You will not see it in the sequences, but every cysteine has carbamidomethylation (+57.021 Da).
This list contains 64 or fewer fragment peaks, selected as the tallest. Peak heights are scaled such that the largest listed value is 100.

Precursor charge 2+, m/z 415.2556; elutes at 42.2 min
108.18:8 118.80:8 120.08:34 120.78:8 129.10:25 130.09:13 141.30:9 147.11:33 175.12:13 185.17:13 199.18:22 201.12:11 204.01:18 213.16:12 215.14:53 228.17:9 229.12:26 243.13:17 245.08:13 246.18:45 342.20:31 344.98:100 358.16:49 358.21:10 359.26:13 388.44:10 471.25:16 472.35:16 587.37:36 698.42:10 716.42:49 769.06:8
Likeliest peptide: LEDLIVK
Match probability: 99%
Lower-ranked matches: nothing close
Modified residues: none; Molecular formula: C38H68N8O12; Error: +1.2 ppm; Bond coverage: 6 of 6; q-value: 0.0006
Labelled peaks: 147.11 (y1 +K); 246.18 (y2 +V); 359.26 (y3 +I); 472.35 (y4 +L); 587.37 (y5 +D); 716.42 (y6 +E); 243.13 (b2 +LE); 358.16 (b3 +D); 471.25 (b4 +L); 129.10 (y1-H2O); 130.09 (y1-NH3); 228.17 (y4-NH3^2); 698.42 (y6-H2O); 215.14 (a2); 185.17 (int IV-CO); 201.12 (int DL-CO); 213.16 (int IV); 229.12 (int DL); 245.08 (int ED); 342.20 (int DLI)

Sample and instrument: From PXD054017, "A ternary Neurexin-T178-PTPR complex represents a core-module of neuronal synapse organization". Species listed for the study: Mus musculus and Rattus norvegicus. The sample: genotype: T178B knockdown (shRNA); treatment: affinity purification with anti-PTPRS; method: Q Exactive HF-X, HCD top25. Cleavage enzyme: trypsin.